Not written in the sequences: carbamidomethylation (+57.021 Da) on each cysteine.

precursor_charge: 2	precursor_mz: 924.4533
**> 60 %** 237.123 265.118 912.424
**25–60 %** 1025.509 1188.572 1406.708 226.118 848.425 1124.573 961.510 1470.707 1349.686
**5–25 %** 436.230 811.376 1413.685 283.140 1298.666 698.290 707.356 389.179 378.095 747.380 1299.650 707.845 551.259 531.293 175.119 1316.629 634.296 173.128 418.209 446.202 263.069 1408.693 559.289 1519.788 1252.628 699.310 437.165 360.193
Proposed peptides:
1. TYLGPQYLTLM[+15.9949]DNFR [confident]
Matched intensity: 85%
Cleavages seen: 12 of 14
Source protein: Inhibitor of carbonic anhydrase (Inhca, Q9DBD0)
Order taken from the database: T1-Y2, N13-F14
Fragment assignments: a2 at 237.12 | b2 at 265.12 | y7 at 912.42 | y8 at 1025.51 | y9 at 1188.57 | y12-CH4SO at 1406.71 | PQ internal at 226.12 | y7-CH4SO at 848.43 | y9-CH4SO at 1124.57 | y8-CH4SO at 961.51 | y12 at 1470.71 | y11-CH4SO at 1349.69 | y3 at 436.23 | y6 at 811.38 | y11 at 1413.69 | GPQ internal at 283.14 | y5 at 698.29 | PQY internal at 389.18 | y6-CH4SO at 747.38 | y4 at 551.26 | y1 at 175.12 | y10 at 1316.63 | y5-CH4SO at 634.30 | GPQY internal at 446.20 | M[+15.9949]D internal at 263.07 | y13-CH4SO at 1519.79 | y10-CH4SO at 1252.63 | b3-H2O at 360.19

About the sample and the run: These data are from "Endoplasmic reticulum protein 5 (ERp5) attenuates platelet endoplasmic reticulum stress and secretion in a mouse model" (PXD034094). Sample: Mus musculus. Sample conditions: genotype: wild type; material: platelet releasate; treatment: thrombin 0.5 U/ml; time: 5 min; sex: male. Protein cleavage by trypsin. Instrument used: Q Exactive HF. Fragmentation used: HCD.